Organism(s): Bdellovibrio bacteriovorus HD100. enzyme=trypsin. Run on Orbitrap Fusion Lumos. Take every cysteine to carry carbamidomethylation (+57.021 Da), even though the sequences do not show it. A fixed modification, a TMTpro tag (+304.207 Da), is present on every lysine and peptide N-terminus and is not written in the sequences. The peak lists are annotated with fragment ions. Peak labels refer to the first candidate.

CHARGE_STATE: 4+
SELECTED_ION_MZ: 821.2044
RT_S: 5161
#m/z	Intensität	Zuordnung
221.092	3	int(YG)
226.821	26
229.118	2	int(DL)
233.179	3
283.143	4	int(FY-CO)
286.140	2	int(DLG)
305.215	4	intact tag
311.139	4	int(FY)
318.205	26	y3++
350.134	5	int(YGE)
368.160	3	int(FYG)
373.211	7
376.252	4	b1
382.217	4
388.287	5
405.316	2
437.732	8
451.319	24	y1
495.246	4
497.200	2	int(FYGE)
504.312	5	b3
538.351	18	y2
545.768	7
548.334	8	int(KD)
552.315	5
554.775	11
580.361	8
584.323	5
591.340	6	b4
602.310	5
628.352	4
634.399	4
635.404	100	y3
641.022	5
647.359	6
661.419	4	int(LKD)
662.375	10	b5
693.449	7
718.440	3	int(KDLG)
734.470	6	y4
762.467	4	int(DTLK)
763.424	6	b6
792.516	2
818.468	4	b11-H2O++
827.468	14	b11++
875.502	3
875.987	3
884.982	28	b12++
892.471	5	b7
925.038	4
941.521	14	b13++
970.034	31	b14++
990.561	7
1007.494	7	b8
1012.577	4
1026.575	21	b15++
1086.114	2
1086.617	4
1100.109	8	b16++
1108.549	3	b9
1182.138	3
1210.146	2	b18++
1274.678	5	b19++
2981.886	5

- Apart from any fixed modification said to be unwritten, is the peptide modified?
  None.

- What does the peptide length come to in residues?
  A total of 23 residues.

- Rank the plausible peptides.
  AGASATEDTLKDLGLFYGEVPSK - 99%

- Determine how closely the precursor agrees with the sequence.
  m/z (calc) = 821.2076; error = -3.9 ppm.